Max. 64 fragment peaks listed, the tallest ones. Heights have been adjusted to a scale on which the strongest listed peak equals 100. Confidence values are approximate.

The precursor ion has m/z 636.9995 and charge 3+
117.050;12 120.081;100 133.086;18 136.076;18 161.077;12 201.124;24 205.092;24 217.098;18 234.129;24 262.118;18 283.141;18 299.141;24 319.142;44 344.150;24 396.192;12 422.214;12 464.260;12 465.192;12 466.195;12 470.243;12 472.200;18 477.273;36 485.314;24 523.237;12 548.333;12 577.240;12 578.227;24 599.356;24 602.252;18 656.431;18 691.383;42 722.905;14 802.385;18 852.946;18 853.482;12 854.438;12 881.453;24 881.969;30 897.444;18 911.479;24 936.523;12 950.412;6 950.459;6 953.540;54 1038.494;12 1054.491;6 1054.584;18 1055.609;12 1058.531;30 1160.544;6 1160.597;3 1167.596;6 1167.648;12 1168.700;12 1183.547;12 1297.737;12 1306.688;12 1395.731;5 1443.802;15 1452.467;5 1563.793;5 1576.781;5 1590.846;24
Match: FGNFFEITPEKNPQLK (prob. 99%)
Mods: none
Molecular formula: C90H133N21O25
Calculated monoisotopic mass: 1907.9781 Da
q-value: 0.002
Species: Cicer arietinum
Stretches of unproven order: F5-I7, P9-K11, P13-K16
Explained peaks: 485.314 y4, 599.356 y5, 953.540 y8, 477.273 y8²⁺, 1054.584 y9, 1443.802 y12, 1590.846 y13, 852.946 y14²⁺, 881.453 y15²⁺, 319.142 b3, 936.523 y8-NH3, 120.081 immonium F

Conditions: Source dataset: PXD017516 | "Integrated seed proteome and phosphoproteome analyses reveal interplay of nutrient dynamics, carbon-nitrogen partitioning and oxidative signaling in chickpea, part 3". Sample species: Cicer arietinum. Phosphoproteome study of chickpea seeds across three sequential developmental phases (nutrient synthesis, accumulation and utilization), spanning the photoheterotrophic developing seed to mature and germinating seeds. TiO2-enriched phosphopeptides from each phase were analysed in triplicate. Phenol extraction with methanolic ammonium acetate precipitation, TFE-based in-solution trypsin digestion, TiO2 phosphopeptide enrichment; LC-MS/MS on TripleTOF 6600. Experimental condition: material: seed; extract: TiO2 phosphopeptide enrichment. The proteins were cleaved with trypsin. The measurements were made on TripleTOF 6600.